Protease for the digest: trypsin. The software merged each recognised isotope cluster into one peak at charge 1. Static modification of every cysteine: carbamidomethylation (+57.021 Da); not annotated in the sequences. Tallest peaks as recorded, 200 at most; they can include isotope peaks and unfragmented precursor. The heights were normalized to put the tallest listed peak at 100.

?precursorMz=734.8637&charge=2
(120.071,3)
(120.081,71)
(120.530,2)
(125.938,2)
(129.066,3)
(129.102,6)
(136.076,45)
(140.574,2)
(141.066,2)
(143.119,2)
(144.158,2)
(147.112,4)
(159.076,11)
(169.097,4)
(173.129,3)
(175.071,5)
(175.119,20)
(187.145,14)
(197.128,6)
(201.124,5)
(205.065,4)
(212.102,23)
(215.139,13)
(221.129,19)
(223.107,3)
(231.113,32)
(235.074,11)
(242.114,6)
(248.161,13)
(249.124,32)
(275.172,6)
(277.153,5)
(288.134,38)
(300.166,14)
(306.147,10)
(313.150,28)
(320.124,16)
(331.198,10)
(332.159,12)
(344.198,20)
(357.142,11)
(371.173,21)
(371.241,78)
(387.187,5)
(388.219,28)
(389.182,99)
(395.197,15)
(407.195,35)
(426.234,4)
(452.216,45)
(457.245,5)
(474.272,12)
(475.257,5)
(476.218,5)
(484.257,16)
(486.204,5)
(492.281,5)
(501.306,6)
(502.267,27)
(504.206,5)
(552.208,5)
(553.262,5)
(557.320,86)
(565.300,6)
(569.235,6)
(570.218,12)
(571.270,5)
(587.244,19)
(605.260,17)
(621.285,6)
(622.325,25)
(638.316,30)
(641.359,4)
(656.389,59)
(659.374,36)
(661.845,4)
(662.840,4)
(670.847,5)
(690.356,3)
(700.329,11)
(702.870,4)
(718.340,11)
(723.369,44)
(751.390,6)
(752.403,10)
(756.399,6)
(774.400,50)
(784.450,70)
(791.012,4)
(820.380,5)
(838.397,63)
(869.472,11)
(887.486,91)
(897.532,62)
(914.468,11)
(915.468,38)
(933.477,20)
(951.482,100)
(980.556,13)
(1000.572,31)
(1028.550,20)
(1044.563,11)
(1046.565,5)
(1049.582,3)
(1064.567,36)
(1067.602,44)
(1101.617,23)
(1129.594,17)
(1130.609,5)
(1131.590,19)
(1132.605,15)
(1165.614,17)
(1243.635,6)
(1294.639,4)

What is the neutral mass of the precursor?
Neutral mass = 2 × (m/z − 1.00728) = 1467.713 Da.

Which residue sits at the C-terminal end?
Residue: arginine (R).

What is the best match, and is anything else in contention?
SSYSM(ox)LQVWPVR - 0.99

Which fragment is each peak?
557.320 y4; 371.241 y3; 784.450 y6; 897.532 y7; 656.389 y5; 136.076 imm. Y; 1067.602 y9-CH4SO; 175.119 y1; 1131.590 y9; 320.124 b3-H2O; 1044.563 y8; 621.285 b6-CH4SO; 476.218 internal SM(ox)LQ; 175.071 b2; 702.870 precursor-CH4SO 2+; 1294.639 b11

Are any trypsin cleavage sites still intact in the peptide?
No site was missed.

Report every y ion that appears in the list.
y1, y3, y4, y5, y6, y7, y8 and y9.

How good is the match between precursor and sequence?
Using the theoretical m/z of 734.8663, one obtains an error of -3.5 ppm.